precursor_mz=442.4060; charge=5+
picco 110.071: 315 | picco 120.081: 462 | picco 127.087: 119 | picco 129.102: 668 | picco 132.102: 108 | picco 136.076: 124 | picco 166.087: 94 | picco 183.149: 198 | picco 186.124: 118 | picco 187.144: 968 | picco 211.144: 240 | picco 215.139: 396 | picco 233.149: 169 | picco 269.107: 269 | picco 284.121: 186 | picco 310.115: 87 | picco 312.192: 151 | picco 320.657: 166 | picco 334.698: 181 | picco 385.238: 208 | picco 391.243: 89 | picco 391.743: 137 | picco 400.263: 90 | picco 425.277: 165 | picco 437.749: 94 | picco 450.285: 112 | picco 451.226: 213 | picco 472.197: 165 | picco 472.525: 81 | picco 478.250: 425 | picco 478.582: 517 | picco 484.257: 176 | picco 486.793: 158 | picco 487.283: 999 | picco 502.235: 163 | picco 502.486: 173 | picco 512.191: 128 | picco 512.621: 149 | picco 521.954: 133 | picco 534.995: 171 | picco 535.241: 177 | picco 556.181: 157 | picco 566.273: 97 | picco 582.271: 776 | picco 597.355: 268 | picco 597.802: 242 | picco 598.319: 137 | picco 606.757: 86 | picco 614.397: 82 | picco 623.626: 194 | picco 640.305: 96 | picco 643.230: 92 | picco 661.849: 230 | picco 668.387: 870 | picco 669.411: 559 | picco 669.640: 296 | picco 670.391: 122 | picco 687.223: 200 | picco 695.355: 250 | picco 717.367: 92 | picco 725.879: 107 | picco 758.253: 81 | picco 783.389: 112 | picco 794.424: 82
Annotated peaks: {"166.087": "y1", "451.226": "y3", "582.271": "y4", "695.355": "y5", "794.424": "y6", "597.802": "y9(2+)", "661.849": "y10(2+)", "725.879": "y11(2+)", "484.257": "y11(3+)", "783.389": "y12(2+)", "566.273": "y13(3+)", "623.626": "y15(3+)", "512.191": "b5", "643.230": "b6", "758.253": "b7", "472.197": "b12(3+)", "717.367": "y11-17(2+)", "310.115": "internal HGD", "110.071": "imm(H)", "120.081": "imm(F)"}
Top hit: AMHGDMDQKERDVIMREF 0.99
PTMs: none | Elemental formula: C91H146N28O30S3 | Monoisotopic mass: 2206.9922 Da | Error: +0.7 ppm | Share of listed intensity explained: 27% | Cleavages seen: 11 of 17 | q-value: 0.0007 | Source protein: Eukaryotic initiation factor 4A-I (EIF4A1, P60842) | Order not shown by the fragments: A1-H3, G4-D5, E10-D12, R16-E17

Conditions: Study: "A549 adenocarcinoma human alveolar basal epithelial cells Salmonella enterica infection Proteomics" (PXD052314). Organisms in this study: Escherichia coli and Homo sapiens. The study asks whether proteasome-derived peptides act as antimicrobial defense peptides and how proteasome composition changes during bacterial infection. A549 lung epithelial cells were infected with Salmonella enterica for 1 or 4 hours in triplicate and analysed by whole-cell shotgun proteomics, peptidomics of proteasome-derived peptides (MAPP) and proteasome pull-down proteomics. Sample conditions: strain: A549; material: cells. Keep in mind that nobody digested this sample with a protease before measuring it. Instrument and fragmentation method: Orbitrap Exploris 480, HCD.